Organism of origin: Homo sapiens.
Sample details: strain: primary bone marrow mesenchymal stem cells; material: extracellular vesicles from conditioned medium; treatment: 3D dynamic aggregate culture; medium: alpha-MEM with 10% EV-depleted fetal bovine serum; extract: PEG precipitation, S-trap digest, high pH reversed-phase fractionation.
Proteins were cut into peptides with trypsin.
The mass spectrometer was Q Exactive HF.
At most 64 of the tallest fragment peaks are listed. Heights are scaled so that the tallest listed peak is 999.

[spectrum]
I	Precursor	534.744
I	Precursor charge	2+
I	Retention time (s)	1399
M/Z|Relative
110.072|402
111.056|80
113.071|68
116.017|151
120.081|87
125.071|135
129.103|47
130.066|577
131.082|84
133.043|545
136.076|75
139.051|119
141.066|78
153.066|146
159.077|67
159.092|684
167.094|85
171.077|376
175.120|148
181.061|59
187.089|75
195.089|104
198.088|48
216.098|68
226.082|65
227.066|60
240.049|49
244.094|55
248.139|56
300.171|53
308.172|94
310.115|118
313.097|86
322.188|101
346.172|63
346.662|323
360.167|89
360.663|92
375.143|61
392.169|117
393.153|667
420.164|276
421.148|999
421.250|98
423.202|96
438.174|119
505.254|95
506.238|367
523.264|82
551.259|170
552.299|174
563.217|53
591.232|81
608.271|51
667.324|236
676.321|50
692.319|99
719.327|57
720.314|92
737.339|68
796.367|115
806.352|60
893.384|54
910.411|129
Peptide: GTNEDMVFR
Confidence: 99%
PTMs: none; Matched intensity: 16%; Backbone bonds with an ion: 7 of 8; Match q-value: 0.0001; Protein: EGF-like repeat and discoidin I-like domain-containing protein 3 (EDIL3, O43854); Residues: 264-272; Organism: Homo sapiens; Measured neutral mass: 1067.473 Da; Stretches of unproven order: M6-V7
Identified fragments: 175.120 is y1, 322.188 is y2, 552.299 is y4, 667.324 is y5, 796.367 is y6, 910.411 is y7, 506.238 is y8 2+, 159.077 is b2, 893.384 is y7-NH3, 141.066 is b2-H2O, 131.082 is a2, 120.081 is imm(F)